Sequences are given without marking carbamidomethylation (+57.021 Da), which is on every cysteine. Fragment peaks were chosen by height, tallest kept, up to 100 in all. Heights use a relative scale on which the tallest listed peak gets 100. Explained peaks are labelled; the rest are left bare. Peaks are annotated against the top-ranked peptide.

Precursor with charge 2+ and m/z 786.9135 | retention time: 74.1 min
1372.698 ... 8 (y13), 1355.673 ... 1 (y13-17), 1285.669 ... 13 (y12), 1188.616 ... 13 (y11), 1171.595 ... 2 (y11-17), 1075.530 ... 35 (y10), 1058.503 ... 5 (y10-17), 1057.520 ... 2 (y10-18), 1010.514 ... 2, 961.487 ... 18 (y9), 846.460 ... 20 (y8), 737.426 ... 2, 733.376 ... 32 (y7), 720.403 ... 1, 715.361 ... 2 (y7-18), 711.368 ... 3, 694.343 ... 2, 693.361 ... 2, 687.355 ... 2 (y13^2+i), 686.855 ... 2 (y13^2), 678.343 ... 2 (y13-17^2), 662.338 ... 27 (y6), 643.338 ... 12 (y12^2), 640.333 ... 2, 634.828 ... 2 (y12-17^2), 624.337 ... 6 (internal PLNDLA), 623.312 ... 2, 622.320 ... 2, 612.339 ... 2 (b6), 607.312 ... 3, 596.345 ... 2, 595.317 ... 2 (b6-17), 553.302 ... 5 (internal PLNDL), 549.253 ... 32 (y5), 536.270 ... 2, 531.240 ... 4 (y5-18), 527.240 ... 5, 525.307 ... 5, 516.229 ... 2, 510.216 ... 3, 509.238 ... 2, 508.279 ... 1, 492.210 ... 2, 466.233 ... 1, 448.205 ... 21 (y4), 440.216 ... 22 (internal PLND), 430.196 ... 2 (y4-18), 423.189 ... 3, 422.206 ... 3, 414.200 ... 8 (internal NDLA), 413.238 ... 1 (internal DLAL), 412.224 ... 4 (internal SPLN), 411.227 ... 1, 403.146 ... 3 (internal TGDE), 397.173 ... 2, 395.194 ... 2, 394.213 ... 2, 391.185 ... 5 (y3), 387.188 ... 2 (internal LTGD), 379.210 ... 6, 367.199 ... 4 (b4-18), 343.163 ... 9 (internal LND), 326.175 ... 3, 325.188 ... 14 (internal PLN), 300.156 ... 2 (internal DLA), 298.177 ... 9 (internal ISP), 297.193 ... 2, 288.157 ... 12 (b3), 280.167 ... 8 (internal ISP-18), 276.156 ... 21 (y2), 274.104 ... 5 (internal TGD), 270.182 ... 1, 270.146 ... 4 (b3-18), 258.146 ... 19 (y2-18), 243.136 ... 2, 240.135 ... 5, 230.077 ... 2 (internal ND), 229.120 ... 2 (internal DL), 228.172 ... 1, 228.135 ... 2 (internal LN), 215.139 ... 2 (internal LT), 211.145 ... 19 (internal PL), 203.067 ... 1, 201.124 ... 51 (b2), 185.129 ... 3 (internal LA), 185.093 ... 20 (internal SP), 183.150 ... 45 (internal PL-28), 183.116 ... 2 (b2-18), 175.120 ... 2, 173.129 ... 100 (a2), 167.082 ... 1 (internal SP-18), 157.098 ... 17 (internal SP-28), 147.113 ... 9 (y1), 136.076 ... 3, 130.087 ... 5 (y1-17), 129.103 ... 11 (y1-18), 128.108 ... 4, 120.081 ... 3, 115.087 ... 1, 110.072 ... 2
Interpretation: SISPLNDLALTGDEK
P(correct): 0.99
Cleavages seen: 13 of 14
Observed mass: 1571.812 Da
Order taken from the database: S1-I2

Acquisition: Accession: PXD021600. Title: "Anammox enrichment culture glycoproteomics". The study covers Candidatus Kuenenia stuttgartensis and Candidatus Brocadia sapporoensis. Recorded for this sample: material: enrichment culture biomass. Peptides were produced with trypsin as the protease. The mass spectrometer used was Q Exactive, with HCD as the fragmentation method.